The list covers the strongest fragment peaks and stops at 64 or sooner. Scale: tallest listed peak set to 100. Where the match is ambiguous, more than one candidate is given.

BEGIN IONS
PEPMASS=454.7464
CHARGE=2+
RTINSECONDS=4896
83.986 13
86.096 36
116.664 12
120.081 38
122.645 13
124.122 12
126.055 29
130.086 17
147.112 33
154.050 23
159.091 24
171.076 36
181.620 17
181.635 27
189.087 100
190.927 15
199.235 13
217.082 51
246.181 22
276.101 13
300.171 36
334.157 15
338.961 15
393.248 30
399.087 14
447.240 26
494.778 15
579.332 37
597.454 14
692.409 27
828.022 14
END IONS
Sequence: SELWFVK
Match confidence: 0.98
Chemical formula: C45H65N9O11; Calculated mass: 907.4804 Da; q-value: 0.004
Annotated peaks: 86.096 is Imm-L/I; 120.081 is Imm-F; 130.086 is y1-NH3; 147.112 is y1; 159.091 is Imm-W; 189.087 is a2; 217.082 is b2; 246.181 is y2; 300.171 is LW internal; 393.248 is y3; 447.240 is LWF internal; 579.332 is y4; 692.409 is y5

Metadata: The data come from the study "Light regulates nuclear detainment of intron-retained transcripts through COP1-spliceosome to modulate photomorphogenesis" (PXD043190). Source species: Arabidopsis thaliana. Conditions of this sample: genotype: DCS1 overexpression (YFP tag); treatment: immunoprecipitation bait DCS1 (YFP tag). The proteins were cleaved with trypsin. Instrument: Orbitrap Fusion; fragmentation: HCD.